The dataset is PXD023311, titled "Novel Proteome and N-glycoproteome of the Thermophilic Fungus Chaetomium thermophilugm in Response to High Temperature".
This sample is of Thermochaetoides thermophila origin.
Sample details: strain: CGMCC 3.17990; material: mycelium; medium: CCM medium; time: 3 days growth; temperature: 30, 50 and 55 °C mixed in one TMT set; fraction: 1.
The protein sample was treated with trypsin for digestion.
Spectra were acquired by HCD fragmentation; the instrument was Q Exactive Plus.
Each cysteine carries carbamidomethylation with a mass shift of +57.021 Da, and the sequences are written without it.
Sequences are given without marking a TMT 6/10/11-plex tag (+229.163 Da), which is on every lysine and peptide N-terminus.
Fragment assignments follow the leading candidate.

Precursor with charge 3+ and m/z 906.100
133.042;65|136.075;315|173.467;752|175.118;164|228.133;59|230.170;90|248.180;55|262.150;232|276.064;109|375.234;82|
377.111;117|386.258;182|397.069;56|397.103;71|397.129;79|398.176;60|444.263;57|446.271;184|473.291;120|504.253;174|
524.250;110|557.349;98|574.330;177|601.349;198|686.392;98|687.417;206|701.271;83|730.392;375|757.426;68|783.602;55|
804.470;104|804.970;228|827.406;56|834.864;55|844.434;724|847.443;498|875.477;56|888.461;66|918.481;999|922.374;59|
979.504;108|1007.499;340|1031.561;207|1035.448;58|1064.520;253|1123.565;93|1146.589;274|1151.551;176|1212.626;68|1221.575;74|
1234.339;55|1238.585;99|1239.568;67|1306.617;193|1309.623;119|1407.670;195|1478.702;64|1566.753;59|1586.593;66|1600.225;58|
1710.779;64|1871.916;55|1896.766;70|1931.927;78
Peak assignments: 133.042 -> immonium C(cam), 136.075 -> immonium Y, 175.118 -> y1, 230.170 -> whole tag, 262.150 -> y2, 276.064 -> int(CD), 375.234 -> y3, 377.111 -> int(TCD), 386.258 -> b2, 446.271 -> y4, 473.291 -> b3, 574.330 -> y5, 601.349 -> b4, 687.417 -> y6, 730.392 -> b5, 827.406 -> b6-NH3, 844.434 -> b6, 847.443 -> y7, 918.481 -> y8, 979.504 -> a7, 1007.499 -> b7, 1031.561 -> y9, 1064.520 -> b8, 1146.589 -> y10, 1151.551 -> b9, 1238.585 -> b10, 1306.617 -> y11, 1309.623 -> b11, 1407.670 -> y12, 1478.702 -> y13
Call: GVSQENYGSSATCDIACLQALSR [confident]
Modifications: only the fixed ones
Monoisotopic mass: 2715.2795 Da
Bonds covered: 21 of 22
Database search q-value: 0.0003
Precursor neutral mass: 2715.278 Da
Residues whose order the peaks leave open: G1-V2